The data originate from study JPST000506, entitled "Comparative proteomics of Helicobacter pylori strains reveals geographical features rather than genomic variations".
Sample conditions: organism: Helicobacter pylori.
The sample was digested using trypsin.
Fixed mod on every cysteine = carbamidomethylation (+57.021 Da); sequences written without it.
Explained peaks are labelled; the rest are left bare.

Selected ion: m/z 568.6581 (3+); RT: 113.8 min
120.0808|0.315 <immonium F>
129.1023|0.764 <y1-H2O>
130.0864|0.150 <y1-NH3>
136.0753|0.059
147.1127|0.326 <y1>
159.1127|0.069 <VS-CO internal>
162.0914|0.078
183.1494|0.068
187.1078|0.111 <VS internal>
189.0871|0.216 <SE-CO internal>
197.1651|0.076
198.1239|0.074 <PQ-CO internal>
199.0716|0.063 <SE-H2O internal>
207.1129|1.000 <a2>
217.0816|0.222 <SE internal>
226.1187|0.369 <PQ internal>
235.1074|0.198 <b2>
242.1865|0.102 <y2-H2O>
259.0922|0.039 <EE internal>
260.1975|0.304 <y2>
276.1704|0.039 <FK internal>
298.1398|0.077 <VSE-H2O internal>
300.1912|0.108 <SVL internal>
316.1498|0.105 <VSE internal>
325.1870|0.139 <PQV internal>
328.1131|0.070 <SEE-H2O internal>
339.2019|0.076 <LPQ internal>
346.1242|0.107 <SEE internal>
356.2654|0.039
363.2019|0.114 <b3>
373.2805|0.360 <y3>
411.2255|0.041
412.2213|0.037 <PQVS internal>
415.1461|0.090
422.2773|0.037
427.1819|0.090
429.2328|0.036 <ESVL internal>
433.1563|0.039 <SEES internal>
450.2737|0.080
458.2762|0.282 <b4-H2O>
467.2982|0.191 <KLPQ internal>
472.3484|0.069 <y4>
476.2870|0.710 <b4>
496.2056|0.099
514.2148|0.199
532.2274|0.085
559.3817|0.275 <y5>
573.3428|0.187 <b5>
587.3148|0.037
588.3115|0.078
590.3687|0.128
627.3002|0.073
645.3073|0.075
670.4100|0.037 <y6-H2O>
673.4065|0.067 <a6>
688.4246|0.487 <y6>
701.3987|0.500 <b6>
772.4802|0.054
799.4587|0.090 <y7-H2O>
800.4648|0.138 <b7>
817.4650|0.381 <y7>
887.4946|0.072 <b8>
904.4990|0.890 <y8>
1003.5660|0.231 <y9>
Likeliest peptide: SFKLPQVSEESVLLK
Posterior probability: 99%
Intensity explained: 87% | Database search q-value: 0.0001